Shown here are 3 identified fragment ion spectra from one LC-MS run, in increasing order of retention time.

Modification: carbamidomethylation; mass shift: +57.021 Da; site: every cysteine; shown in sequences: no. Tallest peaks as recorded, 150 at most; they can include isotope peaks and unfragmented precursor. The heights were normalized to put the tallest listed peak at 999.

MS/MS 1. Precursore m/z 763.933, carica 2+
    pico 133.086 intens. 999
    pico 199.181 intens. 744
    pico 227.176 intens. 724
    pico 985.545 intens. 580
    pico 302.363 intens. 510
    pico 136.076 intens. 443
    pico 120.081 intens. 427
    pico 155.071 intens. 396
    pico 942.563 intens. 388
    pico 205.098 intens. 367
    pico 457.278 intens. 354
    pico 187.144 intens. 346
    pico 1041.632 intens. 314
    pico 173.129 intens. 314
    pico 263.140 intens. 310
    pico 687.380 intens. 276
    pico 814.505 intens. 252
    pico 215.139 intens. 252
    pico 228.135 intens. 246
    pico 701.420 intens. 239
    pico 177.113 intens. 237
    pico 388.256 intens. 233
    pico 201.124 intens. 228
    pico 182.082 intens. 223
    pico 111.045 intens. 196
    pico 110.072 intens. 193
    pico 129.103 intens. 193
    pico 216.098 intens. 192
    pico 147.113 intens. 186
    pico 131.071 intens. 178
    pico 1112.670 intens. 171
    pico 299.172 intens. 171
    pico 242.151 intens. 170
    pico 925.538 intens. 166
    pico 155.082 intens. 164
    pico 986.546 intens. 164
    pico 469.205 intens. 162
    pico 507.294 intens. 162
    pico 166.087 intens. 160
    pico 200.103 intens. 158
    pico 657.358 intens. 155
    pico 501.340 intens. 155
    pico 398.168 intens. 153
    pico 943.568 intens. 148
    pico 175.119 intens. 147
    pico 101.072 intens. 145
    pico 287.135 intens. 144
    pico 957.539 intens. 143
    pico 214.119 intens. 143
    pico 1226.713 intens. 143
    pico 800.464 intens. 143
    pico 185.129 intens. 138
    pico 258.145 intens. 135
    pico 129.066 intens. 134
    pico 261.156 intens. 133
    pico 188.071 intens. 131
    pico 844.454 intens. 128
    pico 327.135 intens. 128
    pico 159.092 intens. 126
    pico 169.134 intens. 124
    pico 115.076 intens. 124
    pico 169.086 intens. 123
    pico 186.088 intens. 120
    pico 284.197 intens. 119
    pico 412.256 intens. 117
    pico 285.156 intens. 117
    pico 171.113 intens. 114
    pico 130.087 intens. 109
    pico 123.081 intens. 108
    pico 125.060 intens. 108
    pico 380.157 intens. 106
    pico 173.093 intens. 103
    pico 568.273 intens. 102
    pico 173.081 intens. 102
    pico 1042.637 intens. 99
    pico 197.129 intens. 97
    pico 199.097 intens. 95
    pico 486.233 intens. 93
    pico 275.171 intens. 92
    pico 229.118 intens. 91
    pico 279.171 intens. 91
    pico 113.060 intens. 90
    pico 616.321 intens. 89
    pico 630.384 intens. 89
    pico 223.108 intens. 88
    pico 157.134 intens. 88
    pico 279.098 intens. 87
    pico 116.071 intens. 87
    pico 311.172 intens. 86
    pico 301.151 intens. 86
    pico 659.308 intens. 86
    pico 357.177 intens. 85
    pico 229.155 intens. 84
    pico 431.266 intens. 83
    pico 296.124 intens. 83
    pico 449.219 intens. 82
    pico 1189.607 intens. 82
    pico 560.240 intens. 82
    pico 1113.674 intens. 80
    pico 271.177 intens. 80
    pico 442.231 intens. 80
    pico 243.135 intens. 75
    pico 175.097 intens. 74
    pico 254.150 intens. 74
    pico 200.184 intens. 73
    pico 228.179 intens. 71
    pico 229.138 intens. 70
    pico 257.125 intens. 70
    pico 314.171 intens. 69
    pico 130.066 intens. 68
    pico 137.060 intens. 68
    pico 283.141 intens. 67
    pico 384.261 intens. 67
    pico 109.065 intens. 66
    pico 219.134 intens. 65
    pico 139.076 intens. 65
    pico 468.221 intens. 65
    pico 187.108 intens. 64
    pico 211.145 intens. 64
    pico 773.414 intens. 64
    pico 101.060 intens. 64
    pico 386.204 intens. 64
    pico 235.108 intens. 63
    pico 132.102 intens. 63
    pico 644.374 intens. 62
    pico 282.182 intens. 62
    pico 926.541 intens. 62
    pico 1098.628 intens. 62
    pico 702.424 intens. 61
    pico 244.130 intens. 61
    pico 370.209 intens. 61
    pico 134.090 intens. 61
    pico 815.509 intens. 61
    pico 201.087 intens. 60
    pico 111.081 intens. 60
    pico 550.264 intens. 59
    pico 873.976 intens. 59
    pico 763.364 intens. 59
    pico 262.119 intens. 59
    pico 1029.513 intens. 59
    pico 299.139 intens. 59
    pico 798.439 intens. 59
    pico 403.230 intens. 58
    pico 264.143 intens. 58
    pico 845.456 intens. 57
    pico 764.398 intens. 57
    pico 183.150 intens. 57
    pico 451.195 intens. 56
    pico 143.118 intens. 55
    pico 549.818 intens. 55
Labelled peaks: y(1) = 147.113, y(2) = 275.171, y(3) = 388.256, y(4) = 501.340, y(5) = 630.384, y(6) = 701.420, y(7) = 814.505, y(8) = 942.563, y(9) = 1041.632, y(10) = 1112.670, y(11) = 1226.713, b(2) = 129.066, b(3) = 200.103, b(4) = 301.151, b(6) = 486.233, y(1)-H2O = 129.103, y(1)-NH3 = 130.087, y(2)-NH3 = 258.145, y(8)-NH3 = 925.538, b(4)-H2O = 283.141, b(5)-NH3 = 398.168, b(6)-H2O = 468.221, b(6)-NH3 = 469.205, b(7)-NH3 = 568.273, a(2) = 101.072, y(6) 13C = 702.424, y(7) 13C = 815.509, y(8)-NH3 13C = 926.541, y(8) 13C = 943.568, y(9) 13C = 1042.637, y(10) 13C = 1113.674
Interpretation: GAATNAVQIAEILQK, 99%
Observed mass: 1525.851 Da | Order taken from the database: G1-A2
Looks chimeric with: VNAGQVIAEAGLIDR [z=2] - y(1) = 175.119, b(2) = 214.119, b(3) = 285.156, y(3) = 403.230, y(6) = 644.374, y(7) = 773.414, y(8) = 844.454, y(9) = 957.539

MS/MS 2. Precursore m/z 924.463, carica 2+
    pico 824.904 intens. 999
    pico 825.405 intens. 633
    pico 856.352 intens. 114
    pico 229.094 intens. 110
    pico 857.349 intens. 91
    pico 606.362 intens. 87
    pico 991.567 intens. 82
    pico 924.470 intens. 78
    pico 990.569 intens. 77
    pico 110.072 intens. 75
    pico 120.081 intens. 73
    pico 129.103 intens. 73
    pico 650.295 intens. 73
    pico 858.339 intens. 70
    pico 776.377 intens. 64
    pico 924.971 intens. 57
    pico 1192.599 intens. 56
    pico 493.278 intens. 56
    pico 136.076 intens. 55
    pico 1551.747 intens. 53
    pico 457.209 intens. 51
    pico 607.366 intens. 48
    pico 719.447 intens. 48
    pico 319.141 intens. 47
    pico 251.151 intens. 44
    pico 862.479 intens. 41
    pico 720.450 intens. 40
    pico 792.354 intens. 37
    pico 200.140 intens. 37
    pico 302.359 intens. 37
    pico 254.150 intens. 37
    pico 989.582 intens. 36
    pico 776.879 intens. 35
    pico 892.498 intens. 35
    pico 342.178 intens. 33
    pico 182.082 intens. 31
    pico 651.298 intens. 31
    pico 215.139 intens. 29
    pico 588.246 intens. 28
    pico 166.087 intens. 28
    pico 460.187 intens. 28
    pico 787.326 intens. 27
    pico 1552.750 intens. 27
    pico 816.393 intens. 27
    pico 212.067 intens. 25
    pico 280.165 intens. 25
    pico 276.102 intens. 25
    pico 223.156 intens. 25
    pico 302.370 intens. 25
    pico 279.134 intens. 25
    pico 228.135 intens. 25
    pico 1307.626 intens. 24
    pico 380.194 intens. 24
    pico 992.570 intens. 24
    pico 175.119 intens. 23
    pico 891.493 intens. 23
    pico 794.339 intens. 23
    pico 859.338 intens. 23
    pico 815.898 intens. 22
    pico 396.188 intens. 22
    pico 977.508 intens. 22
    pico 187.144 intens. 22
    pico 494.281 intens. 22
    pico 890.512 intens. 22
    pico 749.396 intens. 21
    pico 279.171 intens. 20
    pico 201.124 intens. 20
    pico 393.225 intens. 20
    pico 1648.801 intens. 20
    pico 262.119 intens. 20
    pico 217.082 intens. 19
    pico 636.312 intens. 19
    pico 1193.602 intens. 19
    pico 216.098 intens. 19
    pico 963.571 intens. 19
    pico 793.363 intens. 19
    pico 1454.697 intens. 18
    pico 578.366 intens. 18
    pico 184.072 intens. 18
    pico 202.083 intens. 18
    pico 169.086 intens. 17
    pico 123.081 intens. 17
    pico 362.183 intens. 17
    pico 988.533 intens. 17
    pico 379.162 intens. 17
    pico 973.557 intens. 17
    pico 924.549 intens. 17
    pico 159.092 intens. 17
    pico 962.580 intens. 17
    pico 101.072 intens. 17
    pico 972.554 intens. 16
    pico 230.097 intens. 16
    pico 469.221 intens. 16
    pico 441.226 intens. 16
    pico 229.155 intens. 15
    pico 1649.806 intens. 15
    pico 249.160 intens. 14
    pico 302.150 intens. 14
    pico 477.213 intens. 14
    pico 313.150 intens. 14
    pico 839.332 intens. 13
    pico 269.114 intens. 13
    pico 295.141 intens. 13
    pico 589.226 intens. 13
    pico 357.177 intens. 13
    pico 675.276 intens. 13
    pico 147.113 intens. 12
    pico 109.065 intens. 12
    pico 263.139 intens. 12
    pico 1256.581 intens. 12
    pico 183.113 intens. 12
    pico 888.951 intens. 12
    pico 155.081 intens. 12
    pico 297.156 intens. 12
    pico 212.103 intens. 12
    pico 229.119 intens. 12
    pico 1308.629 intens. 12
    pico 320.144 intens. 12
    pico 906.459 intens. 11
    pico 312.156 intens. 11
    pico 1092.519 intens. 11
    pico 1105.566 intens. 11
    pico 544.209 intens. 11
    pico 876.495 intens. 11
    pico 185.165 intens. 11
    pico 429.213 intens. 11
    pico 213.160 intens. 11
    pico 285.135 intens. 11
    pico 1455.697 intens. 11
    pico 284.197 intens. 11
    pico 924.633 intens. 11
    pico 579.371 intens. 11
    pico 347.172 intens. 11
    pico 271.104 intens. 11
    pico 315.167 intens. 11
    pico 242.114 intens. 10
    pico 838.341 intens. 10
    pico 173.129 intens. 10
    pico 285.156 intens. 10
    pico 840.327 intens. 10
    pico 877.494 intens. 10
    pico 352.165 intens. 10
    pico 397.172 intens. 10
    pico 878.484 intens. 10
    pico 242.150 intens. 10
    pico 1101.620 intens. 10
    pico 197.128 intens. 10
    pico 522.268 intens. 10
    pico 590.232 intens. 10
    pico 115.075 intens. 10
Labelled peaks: y(1) = 175.119, y(3) = 393.225, y(4) = 522.268, y(5) = 636.312, y(6) = 749.396, y(7) = 862.479, y(8) = 977.508, y(9) = 1105.566, y(10) = 1192.599, y(11) = 1307.626, y(12) = 1454.697, y(13) = 1551.747, y(13)++ = 776.377, y(14) = 1648.801, y(14)++ = 824.904, y(15)++ = 888.951, b(2) = 200.140, y(14)-H2O++ = 815.898, y(14)-NH3++ = 816.393, b(2)-NH3 = 183.113, b(3)-NH3 = 280.165, p++ = 924.470, DI-CO internal = 201.124, SQ internal = 216.098, IN internal = 228.135, DI internal = 229.119, QDI internal = 357.177, PPFD internal = 457.209, immonium Q = 101.072, immonium F = 120.081, y(13)++ 13C = 776.879, y(14)++ 13C = 825.405, p++ 13C = 924.971, y(10) 13C = 1193.602, y(11) 13C = 1308.629, y(12) 13C = 1455.697, y(13) 13C = 1552.750, y(14) 13C = 1649.806
Interpretation: AKPPFDSQDIINEFAR, 90%
Observed mass: 1846.911 Da | Order taken from the database: F14-A15

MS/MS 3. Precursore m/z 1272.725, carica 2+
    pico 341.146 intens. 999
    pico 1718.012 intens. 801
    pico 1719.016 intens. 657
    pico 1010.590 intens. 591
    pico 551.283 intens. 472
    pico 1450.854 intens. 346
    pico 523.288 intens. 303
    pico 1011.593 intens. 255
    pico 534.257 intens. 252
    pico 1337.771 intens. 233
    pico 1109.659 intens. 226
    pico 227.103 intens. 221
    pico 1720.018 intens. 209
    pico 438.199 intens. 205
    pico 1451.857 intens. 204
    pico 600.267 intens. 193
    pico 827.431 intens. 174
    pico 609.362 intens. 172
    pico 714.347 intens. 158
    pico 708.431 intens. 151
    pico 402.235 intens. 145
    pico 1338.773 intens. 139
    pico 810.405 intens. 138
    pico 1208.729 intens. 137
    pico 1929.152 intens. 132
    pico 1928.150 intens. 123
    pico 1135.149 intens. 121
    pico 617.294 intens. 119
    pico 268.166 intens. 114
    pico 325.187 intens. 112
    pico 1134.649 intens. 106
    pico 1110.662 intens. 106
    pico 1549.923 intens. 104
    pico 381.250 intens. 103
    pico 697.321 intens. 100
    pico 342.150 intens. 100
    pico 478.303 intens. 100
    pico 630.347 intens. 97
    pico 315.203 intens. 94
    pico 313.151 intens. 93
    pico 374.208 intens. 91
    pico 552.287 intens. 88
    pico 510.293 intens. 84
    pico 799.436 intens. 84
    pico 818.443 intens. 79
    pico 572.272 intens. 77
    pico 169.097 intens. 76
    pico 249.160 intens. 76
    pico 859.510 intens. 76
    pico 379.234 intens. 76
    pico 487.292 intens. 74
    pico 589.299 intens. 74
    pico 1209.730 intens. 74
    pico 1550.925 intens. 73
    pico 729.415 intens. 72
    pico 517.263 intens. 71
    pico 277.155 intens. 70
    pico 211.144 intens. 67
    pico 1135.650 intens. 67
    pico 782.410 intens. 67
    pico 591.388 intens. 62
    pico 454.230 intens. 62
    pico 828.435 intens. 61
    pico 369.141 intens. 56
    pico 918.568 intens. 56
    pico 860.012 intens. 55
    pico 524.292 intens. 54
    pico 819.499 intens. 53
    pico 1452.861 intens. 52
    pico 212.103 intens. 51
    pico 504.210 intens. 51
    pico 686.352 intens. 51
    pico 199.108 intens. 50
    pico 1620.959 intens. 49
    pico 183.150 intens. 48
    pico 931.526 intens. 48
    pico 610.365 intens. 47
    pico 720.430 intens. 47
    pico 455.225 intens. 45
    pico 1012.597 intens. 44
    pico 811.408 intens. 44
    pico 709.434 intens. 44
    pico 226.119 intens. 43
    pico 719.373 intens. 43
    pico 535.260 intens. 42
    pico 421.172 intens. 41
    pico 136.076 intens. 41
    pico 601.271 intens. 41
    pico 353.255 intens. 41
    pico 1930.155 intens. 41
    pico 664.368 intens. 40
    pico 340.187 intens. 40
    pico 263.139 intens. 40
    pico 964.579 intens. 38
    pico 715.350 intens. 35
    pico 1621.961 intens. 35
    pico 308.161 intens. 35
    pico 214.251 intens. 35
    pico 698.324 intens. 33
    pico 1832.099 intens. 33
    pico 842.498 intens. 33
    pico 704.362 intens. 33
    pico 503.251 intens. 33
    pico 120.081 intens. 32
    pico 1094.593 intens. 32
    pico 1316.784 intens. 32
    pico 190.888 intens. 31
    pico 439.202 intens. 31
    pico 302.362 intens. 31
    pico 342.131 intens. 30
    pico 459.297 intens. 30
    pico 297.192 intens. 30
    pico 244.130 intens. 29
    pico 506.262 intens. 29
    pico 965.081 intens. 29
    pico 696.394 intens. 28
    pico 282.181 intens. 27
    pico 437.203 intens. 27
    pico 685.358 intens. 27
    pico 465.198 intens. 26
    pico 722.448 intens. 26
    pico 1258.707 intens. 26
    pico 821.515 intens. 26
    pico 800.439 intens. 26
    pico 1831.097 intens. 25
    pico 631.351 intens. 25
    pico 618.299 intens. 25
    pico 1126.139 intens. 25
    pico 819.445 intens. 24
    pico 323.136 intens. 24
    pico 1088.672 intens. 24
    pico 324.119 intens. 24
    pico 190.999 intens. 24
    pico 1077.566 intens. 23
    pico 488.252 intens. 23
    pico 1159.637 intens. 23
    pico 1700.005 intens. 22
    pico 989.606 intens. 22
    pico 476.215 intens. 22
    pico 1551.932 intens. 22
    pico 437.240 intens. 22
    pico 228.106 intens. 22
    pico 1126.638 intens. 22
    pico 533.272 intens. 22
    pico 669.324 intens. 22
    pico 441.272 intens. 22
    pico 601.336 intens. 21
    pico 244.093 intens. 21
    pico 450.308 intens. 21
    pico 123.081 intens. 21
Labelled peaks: y(3) = 315.203, y(4) = 402.235, y(5) = 517.263, y(6) = 630.347, y(7) = 729.415, y(8) = 842.498, y(10) = 1010.590, y(11) = 1109.659, y(12) = 1208.729, y(13) = 1337.771, y(14) = 1450.854, y(15) = 1549.923, y(16) = 1620.959, y(17) = 1718.012, y(17)++ = 859.510, y(18) = 1831.097, y(19) = 1928.150, y(19)++ = 964.579, y(22)++ = 1134.649, b(2) = 277.155, b(3) = 374.208, b(4) = 503.251, b(5) = 617.294, b(6) = 714.347, b(7) = 827.431, b(10) = 1094.593, y(3)-H2O = 297.192, y(17)-H2O = 1700.005, y(22)-NH3++ = 1126.139, b(5)-NH3 = 600.267, b(6)-NH3 = 697.321, b(7)-NH3 = 810.405, b(10)-NH3 = 1077.566, a(2) = 249.160, a(5) = 589.299, a(6) = 686.352, a(7) = 799.436, PA internal = 169.097, LP-CO internal = 183.150, PE-CO internal = 199.108, LP internal = 211.144, NP internal = 212.103, PE internal = 227.103, EN internal = 244.093, PAV internal = 268.166, LPA internal = 282.181, PEN-H2O internal = 323.136, NPL internal = 325.187, LPE internal = 340.187, PEN internal = 341.146, PLPA internal = 379.234, LPAV internal = 381.250, PENP internal = 438.199, VIEV internal = 441.272, LPEN internal = 454.230, PLPAV internal = 478.303, PAVIE internal = 510.293, PENPL internal = 551.283, PLPAVI internal = 591.388, PAVIEV internal = 609.362, immonium Y = 136.076, PE internal 13C = 228.106, PEN internal 13C = 342.150, PENP internal 13C = 439.202, PENPL internal 13C = 552.287, b(5)-NH3 13C = 601.271, PAVIEV internal 13C = 610.365, b(5) 13C = 618.299, y(6) 13C = 631.351, b(6)-NH3 13C = 698.324, b(6) 13C = 715.350, a(7) 13C = 800.439, b(7)-NH3 13C = 811.408, b(7) 13C = 828.435, y(17)++ 13C = 860.012, y(19)++ 13C = 965.081, y(10) 13C = 1011.593, y(10) 13C2 = 1012.597, y(11) 13C = 1110.662, y(22)-NH3++ 13C = 1126.638, y(22)++ 13C = 1135.149, y(22)++ 13C2 = 1135.650, y(12) 13C = 1209.730, y(13) 13C = 1338.773, y(14) 13C = 1451.857, y(14) 13C2 = 1452.861, y(15) 13C = 1550.925, y(15) 13C2 = 1551.932, y(16) 13C = 1621.961, y(17) 13C = 1719.016, y(17) 13C2 = 1720.018, y(18) 13C = 1832.099, y(19) 13C = 1929.152, y(19) 13C2 = 1930.155
Interpretation: YLPENPLPAVIEVVPALVIDSPAK, 99%
Observed mass: 2543.435 Da | Order taken from the database: Y1-L2, P15-A16, P22-K24

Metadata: The sample derives from Legionella pneumophila. Proteolysis: trypsin. MS instrument: Q Exactive | fragmentation: HCD.